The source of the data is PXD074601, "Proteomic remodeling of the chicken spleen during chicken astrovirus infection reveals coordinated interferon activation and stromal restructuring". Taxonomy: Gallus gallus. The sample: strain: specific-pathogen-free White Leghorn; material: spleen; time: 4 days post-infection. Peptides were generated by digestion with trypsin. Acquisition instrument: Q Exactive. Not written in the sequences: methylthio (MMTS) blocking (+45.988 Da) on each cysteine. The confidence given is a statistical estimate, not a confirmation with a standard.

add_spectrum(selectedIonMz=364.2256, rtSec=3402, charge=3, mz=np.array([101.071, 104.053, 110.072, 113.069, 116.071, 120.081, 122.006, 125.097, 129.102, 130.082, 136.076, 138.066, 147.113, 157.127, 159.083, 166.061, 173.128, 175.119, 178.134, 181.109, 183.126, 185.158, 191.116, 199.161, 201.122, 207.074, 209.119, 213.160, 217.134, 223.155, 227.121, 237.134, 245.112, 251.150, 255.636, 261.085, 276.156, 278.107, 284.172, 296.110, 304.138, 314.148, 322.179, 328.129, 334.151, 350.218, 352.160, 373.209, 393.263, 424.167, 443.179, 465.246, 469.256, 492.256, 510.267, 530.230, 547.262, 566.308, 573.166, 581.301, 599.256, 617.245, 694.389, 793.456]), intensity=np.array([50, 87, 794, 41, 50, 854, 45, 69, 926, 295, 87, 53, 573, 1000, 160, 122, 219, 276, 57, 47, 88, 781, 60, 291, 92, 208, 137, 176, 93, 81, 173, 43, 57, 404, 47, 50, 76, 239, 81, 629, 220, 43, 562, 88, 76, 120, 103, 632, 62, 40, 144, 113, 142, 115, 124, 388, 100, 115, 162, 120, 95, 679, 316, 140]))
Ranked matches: {"ALIVLAHPEK": 0.99}
Mods: none
Calculated monoisotopic mass: 1089.6546 Da
Share of listed intensity explained: 27%
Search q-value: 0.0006
Protein match: NAD(P)H dehydrogenase [quinone] 1 (NQO1, A0A8V0Y1T0)
Location: 6-15
Observed mass: 1089.655 Da
Interpreted peaks:
m/z 147.113: y1
m/z 276.156: y2
m/z 373.209: y3
m/z 510.267: y4
m/z 255.636: y4++
m/z 581.301: y5
m/z 694.389: y6
m/z 793.456: y7
m/z 129.102: y1-H2O
m/z 492.256: y4-H2O
m/z 110.072: immonium H